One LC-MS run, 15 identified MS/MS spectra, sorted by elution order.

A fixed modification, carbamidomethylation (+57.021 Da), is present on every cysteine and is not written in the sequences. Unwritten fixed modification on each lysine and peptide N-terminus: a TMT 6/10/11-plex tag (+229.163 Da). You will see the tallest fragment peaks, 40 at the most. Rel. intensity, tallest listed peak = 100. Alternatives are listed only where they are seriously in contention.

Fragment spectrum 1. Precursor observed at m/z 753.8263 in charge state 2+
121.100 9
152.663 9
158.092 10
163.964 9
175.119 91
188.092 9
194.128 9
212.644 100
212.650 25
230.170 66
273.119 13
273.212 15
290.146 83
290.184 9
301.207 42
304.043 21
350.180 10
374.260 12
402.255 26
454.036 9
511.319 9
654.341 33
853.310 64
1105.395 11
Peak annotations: y1 (175.119); y2 (290.146); y8 (853.310); y10 (1105.395); b1 (301.207); b2 (402.255); b4 (654.341); y1-NH3 (158.092); y2-NH3 (273.119); a1 (273.212); a2 (374.260); a3 (511.319); whole tag (230.170)
Candidate peptides:
#1 ATHDGSSCGDDR (confidence 90%)
Formula: C54[13C]4H92N19[15N]O25S
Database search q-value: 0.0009
Precursor neutral mass: 1505.638 Da
Order not shown by the fragments: H3-D4, G5-D10

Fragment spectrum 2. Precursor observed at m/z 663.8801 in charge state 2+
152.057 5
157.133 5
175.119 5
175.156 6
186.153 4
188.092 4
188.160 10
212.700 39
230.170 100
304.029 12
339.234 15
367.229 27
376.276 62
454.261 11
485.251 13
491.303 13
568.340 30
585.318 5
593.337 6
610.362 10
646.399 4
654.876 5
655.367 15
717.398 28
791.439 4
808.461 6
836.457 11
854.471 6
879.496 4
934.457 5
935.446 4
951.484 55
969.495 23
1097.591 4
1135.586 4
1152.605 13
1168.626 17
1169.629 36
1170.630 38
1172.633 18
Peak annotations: y1 (376.276); y2 (491.303); y4 (717.398); b1 (367.229); b2 (454.261); b3 (610.362); b5 (836.457); b6 (951.484); b3-NH3 (593.337); b6-NH3 (934.457); a1 (339.234); a5 (808.461); precursor-H2O²⁺ (654.876); precursor-NH3²⁺ (655.367); whole tag (230.170)
Candidate peptides:
#1 HSRPEDK (confidence 95%)
Formula: C51[13C]8H97N15[15N]2O17
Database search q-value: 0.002
Precursor neutral mass: 1325.746 Da
Order not shown by the fragments: P4-E5

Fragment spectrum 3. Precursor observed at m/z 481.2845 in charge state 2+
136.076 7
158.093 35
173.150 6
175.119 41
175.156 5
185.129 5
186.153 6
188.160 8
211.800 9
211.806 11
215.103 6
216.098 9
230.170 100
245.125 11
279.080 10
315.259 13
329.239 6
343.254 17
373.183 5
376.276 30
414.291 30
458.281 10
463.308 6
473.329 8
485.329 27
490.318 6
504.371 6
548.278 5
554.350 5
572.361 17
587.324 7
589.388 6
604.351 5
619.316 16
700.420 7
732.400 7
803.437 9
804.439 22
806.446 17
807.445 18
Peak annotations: y1 (175.119); y5 (548.278); y6 (619.316); b1 (343.254); b2 (414.291); b3 (485.329); b4 (572.361); b5 (700.420); y1-NH3 (158.093); y2-NH3 (245.125); y3-NH3 (373.183); b4-H2O (554.350); a1 (315.259); whole tag (230.170)
Candidate peptides:
#1 LAASQSR (confidence 99%)
Formula: C37[13C]4H73N12[15N]O13
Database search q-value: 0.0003
Precursor neutral mass: 960.554 Da
Order not shown by the fragments: none

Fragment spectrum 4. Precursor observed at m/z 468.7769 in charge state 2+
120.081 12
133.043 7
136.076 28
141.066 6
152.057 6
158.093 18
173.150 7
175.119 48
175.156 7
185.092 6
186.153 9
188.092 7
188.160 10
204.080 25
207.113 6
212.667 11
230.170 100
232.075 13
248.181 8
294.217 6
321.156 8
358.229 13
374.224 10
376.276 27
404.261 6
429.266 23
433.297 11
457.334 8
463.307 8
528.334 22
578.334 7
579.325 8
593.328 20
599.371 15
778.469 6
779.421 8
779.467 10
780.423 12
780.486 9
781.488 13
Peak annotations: y1 (175.119); b4 (528.334); b5 (599.371); y1-NH3 (158.093); y2-NH3 (321.156); Y immonium (136.076); whole tag (230.170)
Candidate peptides:
#1 GGLAAYR (confidence 90%)
Formula: C39[13C]4H70N11[15N]O11
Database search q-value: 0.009
Precursor neutral mass: 935.539 Da
Order not shown by the fragments: G1-A4

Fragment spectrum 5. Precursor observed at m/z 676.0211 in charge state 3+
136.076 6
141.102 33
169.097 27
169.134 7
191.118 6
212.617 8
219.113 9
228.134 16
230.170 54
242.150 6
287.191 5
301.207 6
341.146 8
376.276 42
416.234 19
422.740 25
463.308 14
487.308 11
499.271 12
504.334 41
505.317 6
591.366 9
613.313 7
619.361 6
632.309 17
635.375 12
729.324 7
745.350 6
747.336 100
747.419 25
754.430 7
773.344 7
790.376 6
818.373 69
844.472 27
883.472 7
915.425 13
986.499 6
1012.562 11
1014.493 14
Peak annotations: y1 (376.276); y2 (504.334); y3 (619.361); y5 (747.419); y6 (844.472); y6²⁺ (422.740); y8 (1012.562); b1 (301.207); b2 (416.234); b4 (632.309); b5 (747.336); b6 (818.373); b7 (915.425); b8 (1014.493); y2-NH3 (487.308); b3-H2O (499.271); b5-H2O (729.324); a6 (790.376); a8 (986.499); int. AP-CO (141.102); int. AP (169.097); int. PAGD (341.146); whole tag (230.170)
Candidate peptides:
#1 ADTDDAPVPAPAGDQK (confidence 99%)
Formula: C81[13C]8H142N20[15N]2O31
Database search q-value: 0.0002
Precursor neutral mass: 2025.041 Da
Order not shown by the fragments: T3-D4, P9-A10, A12-G13

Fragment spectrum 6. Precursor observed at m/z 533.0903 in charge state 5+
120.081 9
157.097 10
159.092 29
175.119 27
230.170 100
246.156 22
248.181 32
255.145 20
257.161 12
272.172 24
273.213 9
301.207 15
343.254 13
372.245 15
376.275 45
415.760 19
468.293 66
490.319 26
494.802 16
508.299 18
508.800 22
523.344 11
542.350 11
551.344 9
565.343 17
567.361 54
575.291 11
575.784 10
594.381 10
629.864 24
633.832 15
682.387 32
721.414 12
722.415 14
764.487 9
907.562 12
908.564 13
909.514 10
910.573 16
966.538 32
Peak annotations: y1 (175.119); y2 (272.172); y10²⁺ (633.832); b3²⁺ (415.760); b4²⁺ (508.800); b5²⁺ (565.343); b6²⁺ (629.864); y2-NH3 (255.145); y4-NH3 (508.299); y9-H2O²⁺ (575.291); y9-NH3²⁺ (575.784); W immonium (159.092); whole tag (230.170)
Candidate peptides:
#1 DKQWLEHVQQEEQPRPR (confidence 90%)
Formula: C111[13C]8H187N33[15N]2O34
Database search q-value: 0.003
Precursor neutral mass: 2660.415 Da
Order not shown by the fragments: D1-Q3, V8-R15

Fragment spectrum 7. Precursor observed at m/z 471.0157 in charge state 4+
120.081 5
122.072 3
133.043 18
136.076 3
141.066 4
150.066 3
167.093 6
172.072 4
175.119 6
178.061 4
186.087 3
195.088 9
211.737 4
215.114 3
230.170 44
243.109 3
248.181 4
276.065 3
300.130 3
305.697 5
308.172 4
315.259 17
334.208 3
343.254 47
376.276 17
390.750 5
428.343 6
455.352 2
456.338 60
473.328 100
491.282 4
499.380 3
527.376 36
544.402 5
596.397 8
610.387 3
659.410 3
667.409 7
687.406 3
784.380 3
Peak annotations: y1 (376.276); y2 (473.328); y3 (610.387); y3²⁺ (305.697); y4 (667.409); y4²⁺ (334.208); y5²⁺ (390.750); b1 (343.254); b2 (456.338); b3 (527.376); b4 (687.406); a1 (315.259); a2 (428.343); a3 (499.380); a4 (659.410); int. GH-CO (167.093); int. GGG (172.072); int. GGA (186.087); int. GH (195.088); int. GGGA (243.109); int. CD (276.065); int. LGH (308.172); C(cam) immonium (133.043); whole tag (230.170)
Candidate peptides:
#1 IIACDGGGGALGHPK (confidence 99%)
Formula: C76[13C]8H139N21[15N]2O23S
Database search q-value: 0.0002
Precursor neutral mass: 1880.034 Da
Order not shown by the fragments: D5-A10

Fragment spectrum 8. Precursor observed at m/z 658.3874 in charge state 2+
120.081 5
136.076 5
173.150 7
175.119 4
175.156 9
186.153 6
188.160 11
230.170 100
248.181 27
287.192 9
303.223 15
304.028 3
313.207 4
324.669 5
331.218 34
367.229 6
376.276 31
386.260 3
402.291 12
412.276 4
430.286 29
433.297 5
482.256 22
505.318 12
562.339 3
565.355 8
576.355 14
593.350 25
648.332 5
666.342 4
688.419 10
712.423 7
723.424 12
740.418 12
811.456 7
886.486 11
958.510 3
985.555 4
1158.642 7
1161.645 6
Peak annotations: y1 (376.276); y2 (505.318); y3 (576.355); y4 (723.424); y5 (886.486); y6 (985.555); b1 (331.218); b2 (430.286); b3 (593.350); b4 (740.418); b5 (811.456); b2-H2O (412.276); a1 (303.223); a2 (402.291); a3 (565.355); a4 (712.423); F immonium (120.081); Y immonium (136.076); whole tag (230.170)
Candidate peptides:
#1 TVYFAEK (confidence 99%)
Formula: C57[13C]8H100N10[15N]2O16
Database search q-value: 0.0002
Precursor neutral mass: 1314.760 Da
Order not shown by the fragments: none

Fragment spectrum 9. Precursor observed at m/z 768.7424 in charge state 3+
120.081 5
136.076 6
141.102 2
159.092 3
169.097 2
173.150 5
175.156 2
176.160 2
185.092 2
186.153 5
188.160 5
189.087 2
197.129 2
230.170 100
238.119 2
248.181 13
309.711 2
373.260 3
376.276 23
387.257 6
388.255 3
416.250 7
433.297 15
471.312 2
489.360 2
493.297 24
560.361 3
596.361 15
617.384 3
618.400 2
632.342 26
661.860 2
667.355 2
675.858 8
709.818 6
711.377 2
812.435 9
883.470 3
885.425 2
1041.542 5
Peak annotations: y1 (376.276); y2 (433.297); y3 (596.361); y5 (812.435); y6 (883.470); y8 (1041.542); b1 (416.250); b2²⁺ (387.257); b4²⁺ (493.297); b6²⁺ (632.342); b7²⁺ (675.858); b8²⁺ (711.377); a1 (388.255); Y immonium (136.076); W immonium (159.092); whole tag (230.170)
Candidate peptides:
#1 WKPDYDSAASEYGK (confidence 99%)
Formula: C97[13C]12H161N20[15N]3O31
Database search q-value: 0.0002
Precursor neutral mass: 2303.205 Da
Order not shown by the fragments: P3-D4, Y5-D6, S10-E11

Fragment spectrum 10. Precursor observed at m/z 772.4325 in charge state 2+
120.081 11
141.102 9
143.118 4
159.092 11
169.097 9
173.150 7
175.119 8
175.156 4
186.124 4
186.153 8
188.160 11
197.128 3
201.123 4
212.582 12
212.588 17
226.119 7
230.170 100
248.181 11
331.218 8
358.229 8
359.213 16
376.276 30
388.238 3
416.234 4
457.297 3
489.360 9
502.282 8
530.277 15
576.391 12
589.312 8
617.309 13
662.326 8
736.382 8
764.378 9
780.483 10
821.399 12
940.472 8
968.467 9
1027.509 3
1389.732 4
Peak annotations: y1 (376.276); y2 (489.360); y3 (576.391); y5 (780.483); b1 (359.213); b2 (416.234); b3 (530.277); b4 (617.309); b5 (764.378); b6 (821.399); b7 (968.467); a1 (331.218); a2 (388.238); a3 (502.282); a4 (589.312); a5 (736.382); a7 (940.472); F immonium (120.081); whole tag (230.170)
Candidate peptides:
#1 EGNSFGFSLK (confidence 99%)
Formula: C65[13C]8H112N14[15N]2O20
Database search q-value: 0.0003
Precursor neutral mass: 1542.850 Da
Order not shown by the fragments: none

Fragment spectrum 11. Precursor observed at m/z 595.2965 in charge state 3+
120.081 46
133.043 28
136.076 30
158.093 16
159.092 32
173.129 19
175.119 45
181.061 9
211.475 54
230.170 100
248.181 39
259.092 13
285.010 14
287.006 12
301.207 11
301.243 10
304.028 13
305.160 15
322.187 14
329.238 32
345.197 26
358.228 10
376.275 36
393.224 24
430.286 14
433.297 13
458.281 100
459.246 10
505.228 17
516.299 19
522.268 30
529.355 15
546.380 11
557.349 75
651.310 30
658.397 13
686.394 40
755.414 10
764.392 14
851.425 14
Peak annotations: y1 (175.119); y2 (322.187); y3 (393.224); y4 (522.268); y5 (651.310); y6 (764.392); y7 (851.425); b1 (329.238); b2 (458.281); b3 (557.349); b4 (686.394); y1-NH3 (158.093); y2-NH3 (305.160); a1 (301.243); a2 (430.286); a3 (529.355); a4 (658.397); int. EE (259.092); F immonium (120.081); C(cam) immonium (133.043); whole tag (230.170)
Candidate peptides:
#1 VEVECSSLEEAFR (confidence 99%)
Formula: C73[13C]4H123N18[15N]O27S
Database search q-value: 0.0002
Precursor neutral mass: 1782.868 Da
Order not shown by the fragments: C5-S6

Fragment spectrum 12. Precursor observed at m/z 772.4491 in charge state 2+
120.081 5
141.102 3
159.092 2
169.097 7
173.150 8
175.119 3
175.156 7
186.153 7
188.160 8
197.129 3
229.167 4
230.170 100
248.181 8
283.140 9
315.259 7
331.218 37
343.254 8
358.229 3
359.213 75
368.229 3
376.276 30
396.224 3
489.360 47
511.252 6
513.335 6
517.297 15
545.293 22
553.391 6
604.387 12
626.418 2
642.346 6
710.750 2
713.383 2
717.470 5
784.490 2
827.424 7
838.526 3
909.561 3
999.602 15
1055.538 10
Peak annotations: y1 (376.276); y2 (489.360); y3 (604.387); y4 (717.470); y7 (999.602); b1 (359.213); b2 (545.293); b3 (642.346); b4 (713.383); b5 (827.424); b7 (1055.538); a1 (331.218); a2 (517.297); int. PA-CO (141.102); int. PA (169.097); int. PAN (283.140); int. PANL (396.224); int. PANLD (511.252); W immonium (159.092); whole tag (230.170)
Candidate peptides:
#1 EWPANLDLK (confidence 99%)
Formula: C66[13C]8H116N14[15N]2O19
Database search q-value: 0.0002
Precursor neutral mass: 1542.884 Da
Order not shown by the fragments: none

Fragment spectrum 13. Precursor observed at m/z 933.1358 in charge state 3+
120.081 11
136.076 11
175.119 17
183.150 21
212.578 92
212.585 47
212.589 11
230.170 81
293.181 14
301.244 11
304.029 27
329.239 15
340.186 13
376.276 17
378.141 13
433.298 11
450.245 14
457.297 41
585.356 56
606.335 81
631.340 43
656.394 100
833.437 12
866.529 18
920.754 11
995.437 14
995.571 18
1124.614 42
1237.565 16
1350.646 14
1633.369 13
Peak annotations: y1 (175.119); y3 (450.245); y5 (606.335); y8 (995.437); y10 (1237.565); y11 (1350.646); b1 (329.239); b2 (457.297); b3 (585.356); b4 (656.394); b6 (866.529); b7 (995.571); b8 (1124.614); b9²⁺ (631.340); a1 (301.244); int. PIE (340.186); F immonium (120.081); whole tag (230.170)
Candidate peptides:
#1 VQQAPIEEHWIIECNDGVFQR (confidence 99%)
Formula: C121[13C]4H190N33[15N]O37S
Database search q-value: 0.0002
Precursor neutral mass: 2796.386 Da
Order not shown by the fragments: P5-I6, I12-E13, C14-D16, G17-V18, F19-Q20

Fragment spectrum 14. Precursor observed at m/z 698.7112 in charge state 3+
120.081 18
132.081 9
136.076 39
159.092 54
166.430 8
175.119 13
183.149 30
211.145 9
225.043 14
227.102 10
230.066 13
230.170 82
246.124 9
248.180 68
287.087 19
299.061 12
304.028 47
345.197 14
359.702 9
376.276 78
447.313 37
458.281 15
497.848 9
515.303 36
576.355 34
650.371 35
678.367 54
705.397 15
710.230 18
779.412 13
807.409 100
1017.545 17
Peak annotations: y1 (376.276); y2 (447.313); y3 (576.355); y4 (705.397); b1 (345.197); b2 (458.281); b3 (515.303); b4 (678.367); b5 (807.409); b7 (1017.545); a4 (650.371); a5 (779.412); int. PL-CO (183.149); int. PL (211.145); int. EP (227.102); Y immonium (136.076); W immonium (159.092); whole tag (230.170)
Candidate peptides:
#1 DLGYEPLVSWEEAK (confidence 99%)
Formula: C91[13C]8H150N18[15N]2O29
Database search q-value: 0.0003
Precursor neutral mass: 2093.112 Da
Order not shown by the fragments: P6-L7, V8-W10

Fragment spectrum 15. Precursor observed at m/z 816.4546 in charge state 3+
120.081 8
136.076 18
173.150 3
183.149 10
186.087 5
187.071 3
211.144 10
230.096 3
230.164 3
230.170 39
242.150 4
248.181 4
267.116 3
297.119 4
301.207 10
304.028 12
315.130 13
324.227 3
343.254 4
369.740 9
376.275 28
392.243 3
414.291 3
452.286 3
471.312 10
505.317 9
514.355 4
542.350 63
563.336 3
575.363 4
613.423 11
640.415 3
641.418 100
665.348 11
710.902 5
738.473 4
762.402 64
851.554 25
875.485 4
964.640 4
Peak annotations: y1 (376.275); y2 (505.317); y3 (665.348); y4 (762.402); y5 (875.485); b1 (301.207); b2 (414.291); b3 (471.312); b4 (542.350); b5 (641.418); b6 (738.473); b7 (851.554); b8 (964.640); a4 (514.355); a5 (613.423); int. PL-CO (183.149); int. QG (186.087); int. GE (187.071); int. PL (211.144); int. IQ (242.150); int. QGE-H2O (297.119); int. QGE (315.130); int. PLI (324.227); int. PLIQ (452.286); Y immonium (136.076); whole tag (230.170)
Candidate peptides:
#1 AIGAVPLIQGEYMIPCEK (confidence 99%)
Formula: C105[13C]8H185N23[15N]2O30S2
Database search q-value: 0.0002
Precursor neutral mass: 2446.342 Da
Order not shown by the fragments: Q9-M13

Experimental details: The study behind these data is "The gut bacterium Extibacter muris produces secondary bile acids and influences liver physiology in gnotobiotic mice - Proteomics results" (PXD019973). Sample species: Mus musculus. Recorded for this sample: material: liver. Peptides were generated by digestion with trypsin. Tandem mass spectra were obtained on Q Exactive HF.